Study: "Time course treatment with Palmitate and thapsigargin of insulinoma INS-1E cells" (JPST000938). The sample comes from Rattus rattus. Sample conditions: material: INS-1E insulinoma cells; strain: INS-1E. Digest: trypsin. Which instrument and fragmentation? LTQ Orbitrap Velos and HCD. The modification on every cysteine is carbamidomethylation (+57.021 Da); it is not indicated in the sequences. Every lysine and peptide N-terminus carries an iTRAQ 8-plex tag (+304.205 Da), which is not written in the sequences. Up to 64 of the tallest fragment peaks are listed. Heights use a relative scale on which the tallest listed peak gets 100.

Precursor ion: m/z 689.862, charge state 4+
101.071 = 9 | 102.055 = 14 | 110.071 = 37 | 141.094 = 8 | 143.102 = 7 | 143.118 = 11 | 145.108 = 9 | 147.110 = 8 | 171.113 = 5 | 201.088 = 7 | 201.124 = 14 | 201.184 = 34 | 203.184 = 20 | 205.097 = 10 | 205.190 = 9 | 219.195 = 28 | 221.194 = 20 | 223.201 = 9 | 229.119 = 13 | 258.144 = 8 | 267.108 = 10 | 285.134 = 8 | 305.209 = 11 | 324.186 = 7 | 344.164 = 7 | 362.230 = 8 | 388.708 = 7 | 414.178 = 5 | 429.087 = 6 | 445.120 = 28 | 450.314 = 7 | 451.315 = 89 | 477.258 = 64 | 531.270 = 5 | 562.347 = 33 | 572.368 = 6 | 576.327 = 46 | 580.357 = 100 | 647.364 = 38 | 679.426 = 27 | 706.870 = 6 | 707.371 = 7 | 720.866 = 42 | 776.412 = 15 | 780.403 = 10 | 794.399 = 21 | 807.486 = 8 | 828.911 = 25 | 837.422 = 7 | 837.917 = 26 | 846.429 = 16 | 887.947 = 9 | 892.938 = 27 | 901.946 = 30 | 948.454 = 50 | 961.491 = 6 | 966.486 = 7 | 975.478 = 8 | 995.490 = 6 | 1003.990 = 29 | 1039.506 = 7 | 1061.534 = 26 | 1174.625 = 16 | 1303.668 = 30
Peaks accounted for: 101.071 immonium Q, 102.055 immonium E, 110.071 immonium H, 143.118 internal-VA-CO, 171.113 internal-VA, 201.088 internal-AE, 201.124 internal-DL-CO, 205.097 internal-FG, 229.119 internal-DL, 267.108 internal-EH, 285.134 internal-HF, 305.209 cleaved tag, 362.230 b1, 414.178 internal-EHF, 451.315 y1, 477.258 b2, 562.347 y2-H2O, 576.327 b3, 580.357 y2, 647.364 b4, 679.426 y3, 720.866 b11++, 776.412 b5, 794.399 b12++, 807.486 y5, 828.911 b13-H2O++, 837.917 b13++, 892.938 b14-H2O++, 901.946 b14++, 948.454 b7, 966.486 b15-H2O++, 975.478 b15++, 1003.990 b16++, 1039.506 b17++, 1061.534 b8, 1174.625 b9, 1303.668 b10
Candidates, best first:
* GDVAEGDLIEHFSQFGAVEK	confident, 99%
Theoretical neutral mass: 2755.4278 Da
Intensity explained: 76%
Cleavages seen: 18 of 19
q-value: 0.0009
Protein: Heterogeneous nuclear ribonucleoprotein A0 (Hnrnpa0, A0ABK0LU98)
Location: 107-126